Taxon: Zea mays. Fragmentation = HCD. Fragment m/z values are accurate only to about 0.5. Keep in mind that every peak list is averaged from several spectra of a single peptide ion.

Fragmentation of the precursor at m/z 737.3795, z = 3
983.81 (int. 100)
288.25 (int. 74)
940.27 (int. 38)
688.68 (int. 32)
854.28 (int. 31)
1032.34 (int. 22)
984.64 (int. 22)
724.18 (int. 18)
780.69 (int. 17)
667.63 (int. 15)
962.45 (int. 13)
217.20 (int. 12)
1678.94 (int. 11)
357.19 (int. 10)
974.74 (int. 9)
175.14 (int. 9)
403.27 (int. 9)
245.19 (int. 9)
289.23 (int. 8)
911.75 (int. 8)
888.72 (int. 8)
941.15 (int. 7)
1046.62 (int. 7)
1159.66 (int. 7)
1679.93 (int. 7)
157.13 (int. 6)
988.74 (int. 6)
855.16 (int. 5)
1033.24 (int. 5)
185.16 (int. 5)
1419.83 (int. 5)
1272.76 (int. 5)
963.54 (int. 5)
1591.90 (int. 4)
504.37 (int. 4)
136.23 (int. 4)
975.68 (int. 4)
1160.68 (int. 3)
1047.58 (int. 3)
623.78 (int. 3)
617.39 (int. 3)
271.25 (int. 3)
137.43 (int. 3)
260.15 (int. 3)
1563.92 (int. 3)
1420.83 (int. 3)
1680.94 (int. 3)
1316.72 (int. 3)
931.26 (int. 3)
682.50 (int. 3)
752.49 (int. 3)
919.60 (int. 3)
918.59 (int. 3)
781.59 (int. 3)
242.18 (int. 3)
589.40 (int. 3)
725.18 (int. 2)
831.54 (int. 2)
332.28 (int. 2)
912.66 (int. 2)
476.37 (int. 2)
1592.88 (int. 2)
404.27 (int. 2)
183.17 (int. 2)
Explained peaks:
175.14: y_1 +R
288.25: y_2 +L
403.27: y_3 +D
752.49: y_6 +SFD
962.45: y_8 +PI
623.78: y_10++ +QR
667.63: y_11++ +S
724.18: y_12++ +L
780.69: y_13++ +L
854.28: y_14++ +F
911.75: y_15++ +D
940.27: y_16++ +G
983.81: y_17++ +S
1032.34: y_18++ +P
688.68: y_18+++
245.19: b_2 +FP
332.28: b_3 +S
504.37: b_5 +GD
157.13: y_1-H2O
271.25: y_2-NH3
1316.72: y_11-NH3
974.74: y_17-H2O++
217.20: a_2
404.27: y_3 isotope
963.54: y_8 isotope
Sequence: FPSGDFLLSQRPISFDDLR
Conf.: secure
Mods: none
Theoretical neutral mass: 2209.1168 Da
Backbone bonds with an ion: 14 of 18
Order taken from the database: Q10-R11, P12-I13, S14-D16